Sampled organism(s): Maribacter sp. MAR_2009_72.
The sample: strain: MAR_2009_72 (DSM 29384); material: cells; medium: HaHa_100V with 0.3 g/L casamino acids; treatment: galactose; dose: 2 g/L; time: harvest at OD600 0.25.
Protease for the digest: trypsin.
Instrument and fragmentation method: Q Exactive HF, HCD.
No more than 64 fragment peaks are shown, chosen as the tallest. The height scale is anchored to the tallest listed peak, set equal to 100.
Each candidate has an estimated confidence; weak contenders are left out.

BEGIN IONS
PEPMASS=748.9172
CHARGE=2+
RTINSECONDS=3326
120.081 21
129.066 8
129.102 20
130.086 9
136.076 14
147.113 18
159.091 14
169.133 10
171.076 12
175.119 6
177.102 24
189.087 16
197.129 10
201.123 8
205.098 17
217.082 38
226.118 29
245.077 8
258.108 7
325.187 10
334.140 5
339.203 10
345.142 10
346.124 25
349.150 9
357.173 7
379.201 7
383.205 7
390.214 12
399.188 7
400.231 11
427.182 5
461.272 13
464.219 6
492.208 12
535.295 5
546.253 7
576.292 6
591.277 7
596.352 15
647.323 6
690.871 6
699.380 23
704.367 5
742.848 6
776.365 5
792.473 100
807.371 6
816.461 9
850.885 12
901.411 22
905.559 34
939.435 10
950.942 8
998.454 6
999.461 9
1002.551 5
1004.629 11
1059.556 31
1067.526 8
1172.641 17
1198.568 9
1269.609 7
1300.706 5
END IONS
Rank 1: VPQIGWNQISNLK (confident, 99%)
Mods: none
Chemical formula: C68H109N19O19
Theoretical neutral mass: 1495.8147 Da
Precursor error: +3.4 ppm
Cleavages seen: 8 of 12
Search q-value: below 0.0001
Observed mass: 1495.820 Da
Stretches of unproven order: N7-I9, S10-L12
Matched peaks:
129.10,y1-H2O+
130.09,y1-NH3+
147.11,y1+
159.09,immonium W
169.13,a2+
197.13,b2+
325.19,b3+
339.20,internal PQI
461.27,y4+
690.87,y12-NH3++
699.38,y12++
816.46,y7+
1002.55,y8+
1059.56,y9+
1172.64,y10+
1300.71,y11+